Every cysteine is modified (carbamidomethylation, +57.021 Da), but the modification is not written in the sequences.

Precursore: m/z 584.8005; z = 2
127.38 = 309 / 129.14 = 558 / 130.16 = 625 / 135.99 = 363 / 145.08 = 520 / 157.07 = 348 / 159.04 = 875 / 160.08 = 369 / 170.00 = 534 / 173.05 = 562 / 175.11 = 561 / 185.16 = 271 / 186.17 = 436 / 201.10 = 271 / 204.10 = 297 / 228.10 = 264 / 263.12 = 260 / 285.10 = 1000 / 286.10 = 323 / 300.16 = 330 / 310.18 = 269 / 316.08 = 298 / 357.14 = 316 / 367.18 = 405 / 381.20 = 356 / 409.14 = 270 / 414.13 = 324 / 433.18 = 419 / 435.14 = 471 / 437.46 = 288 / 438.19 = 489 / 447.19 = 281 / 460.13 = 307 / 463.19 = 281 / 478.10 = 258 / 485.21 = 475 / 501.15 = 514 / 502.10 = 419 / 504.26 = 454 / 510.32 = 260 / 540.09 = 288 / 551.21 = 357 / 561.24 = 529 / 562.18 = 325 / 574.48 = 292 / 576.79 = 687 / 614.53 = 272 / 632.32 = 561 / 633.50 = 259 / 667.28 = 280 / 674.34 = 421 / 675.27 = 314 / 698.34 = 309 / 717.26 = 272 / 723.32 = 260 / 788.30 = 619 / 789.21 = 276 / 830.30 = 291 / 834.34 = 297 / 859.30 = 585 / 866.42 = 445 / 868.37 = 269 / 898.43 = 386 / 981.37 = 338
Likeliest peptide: (pyro)-QVVANIQEER, 90%
Modifications: cyclisation to pyroglutamate on the N-terminus
Chemical formula: C49H81N15O18
Precursor error: -1.7 ppm
Share of listed intensity explained: 17%
Backbone bonds with an ion: 6 of 9
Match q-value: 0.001
From protein: Uncharacterized protein (Tery_4248, Q10WX6)
Residues: 167-176
Organism: Trichodesmium erythraeum
Peak labels: 175.11 -> y1 +R, 433.18 -> y3 +EE, 561.24 -> y4 +Q, 674.34 -> y5 +I, 788.30 -> y6 +N, 859.30 -> y7 +A, 310.18 -> b3 +(pyro)-QVV, 381.20 -> b4 +A, 157.07 -> y1-18, 789.21 -> y6 iso1

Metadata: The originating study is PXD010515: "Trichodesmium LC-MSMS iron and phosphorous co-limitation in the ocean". The material is from Trichodesmium erythraeum IMS101. Conditions of this sample: strain: IMS101. Digestion was done with trypsin. Measurements were performed with Orbitrap Fusion as the instrument. MS2 resolution: low (0.5 m/z tolerance).